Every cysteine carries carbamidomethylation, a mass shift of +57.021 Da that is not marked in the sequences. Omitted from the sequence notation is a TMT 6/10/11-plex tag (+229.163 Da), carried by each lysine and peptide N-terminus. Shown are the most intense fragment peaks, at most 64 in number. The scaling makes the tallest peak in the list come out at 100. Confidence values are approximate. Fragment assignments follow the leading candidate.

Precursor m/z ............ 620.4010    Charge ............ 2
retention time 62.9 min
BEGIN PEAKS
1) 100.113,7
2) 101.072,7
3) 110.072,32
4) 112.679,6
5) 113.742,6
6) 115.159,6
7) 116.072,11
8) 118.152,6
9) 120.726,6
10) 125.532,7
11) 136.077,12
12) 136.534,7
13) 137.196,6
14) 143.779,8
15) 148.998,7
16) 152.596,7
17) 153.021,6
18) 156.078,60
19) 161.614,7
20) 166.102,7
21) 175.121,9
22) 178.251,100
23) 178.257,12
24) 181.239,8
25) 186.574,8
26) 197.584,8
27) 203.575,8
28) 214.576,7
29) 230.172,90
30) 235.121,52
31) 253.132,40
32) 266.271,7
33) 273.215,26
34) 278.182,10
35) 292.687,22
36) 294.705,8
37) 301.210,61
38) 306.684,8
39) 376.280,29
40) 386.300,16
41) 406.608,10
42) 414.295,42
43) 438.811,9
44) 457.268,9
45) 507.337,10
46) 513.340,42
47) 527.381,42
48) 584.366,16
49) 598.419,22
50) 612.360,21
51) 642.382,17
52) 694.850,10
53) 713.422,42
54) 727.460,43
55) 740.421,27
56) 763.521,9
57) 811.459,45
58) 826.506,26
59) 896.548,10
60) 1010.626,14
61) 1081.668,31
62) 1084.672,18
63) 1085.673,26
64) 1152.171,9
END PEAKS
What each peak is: [(376.280, "y1"), (513.340, "y2"), (642.382, "y3"), (713.422, "y4"), (826.506, "y5"), (301.210, "b1"), (414.295, "b2"), (527.381, "b3"), (598.419, "b4"), (727.460, "b5"), (273.215, "a1"), (386.300, "a2"), (110.072, "imm. H"), (230.172, "cleaved tag")]
Putative peptide: AIIAEHK, confident, 99%
Molecular formula: C51[13C]8H100N12[15N]2O14
Monoisotopic mass: 1238.7753 Da
Precursor mass error: +9.8 ppm
Matched intensity: 41%
Cleavages seen: 6 of 6
Source protein: Penicillin-binding protein 2 (Dhaf_4348, B8FVF1)
Observed mass: 1238.787 Da
Order not shown by the fragments: none

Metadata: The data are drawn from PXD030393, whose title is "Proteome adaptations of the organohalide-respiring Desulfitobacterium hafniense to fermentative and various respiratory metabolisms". The origin of the sample is Desulfitobacterium hafniense DCB-2. Experimental condition: strain: DCB-2; material: cells; extract: OFF-Gel peptide fraction; fraction: 10. The sample was digested using trypsin. Instrument and fragmentation method: Orbitrap Fusion Lumos, HCD.